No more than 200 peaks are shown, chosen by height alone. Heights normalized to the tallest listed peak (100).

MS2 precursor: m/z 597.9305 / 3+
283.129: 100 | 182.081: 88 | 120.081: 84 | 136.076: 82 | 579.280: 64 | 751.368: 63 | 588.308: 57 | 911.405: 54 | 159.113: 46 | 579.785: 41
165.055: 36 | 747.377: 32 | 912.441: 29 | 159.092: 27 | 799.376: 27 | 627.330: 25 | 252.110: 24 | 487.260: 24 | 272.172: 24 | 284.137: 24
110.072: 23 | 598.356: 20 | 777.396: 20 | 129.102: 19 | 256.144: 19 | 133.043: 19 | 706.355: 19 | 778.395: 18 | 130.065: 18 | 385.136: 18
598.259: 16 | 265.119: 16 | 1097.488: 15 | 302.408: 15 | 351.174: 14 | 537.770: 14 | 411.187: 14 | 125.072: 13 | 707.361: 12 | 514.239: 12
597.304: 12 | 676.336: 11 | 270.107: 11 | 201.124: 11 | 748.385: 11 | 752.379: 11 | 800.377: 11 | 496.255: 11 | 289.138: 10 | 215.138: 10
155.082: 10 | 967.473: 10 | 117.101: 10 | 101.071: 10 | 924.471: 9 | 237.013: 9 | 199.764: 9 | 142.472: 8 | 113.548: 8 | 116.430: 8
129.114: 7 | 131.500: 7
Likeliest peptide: PDGDVGGPWC[+57.0215]YTTNPR
Chance of being right: 0.99
Calculated mass: 1790.7682 Da
Precursor error: +0.8 ppm
Intensity explained: 27%
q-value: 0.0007
Taxon: Homo sapiens
Specificity: one end was not made by the enzyme
Residues whose order the peaks leave open: P1-G3, V5-P8, T13-N14, P15-R16
Peak identities:
  129.114 immonium R
  133.043 immonium C(cam)
  136.076 immonium Y
  159.092 immonium W
  270.107 b3
  272.172 y2
  385.136 b4
  487.260 y4
  588.308 y5
  751.368 y6
  911.405 y7
  1097.488 y8

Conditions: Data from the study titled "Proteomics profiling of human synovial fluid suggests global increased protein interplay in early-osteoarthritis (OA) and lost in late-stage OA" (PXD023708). Organism of origin: Homo sapiens. Sample conditions: material: synovial fluid; clinical group: knee osteoarthritis. Protein cleavage by trypsin. Instrument: Q Exactive HF-X; fragmentation: HCD.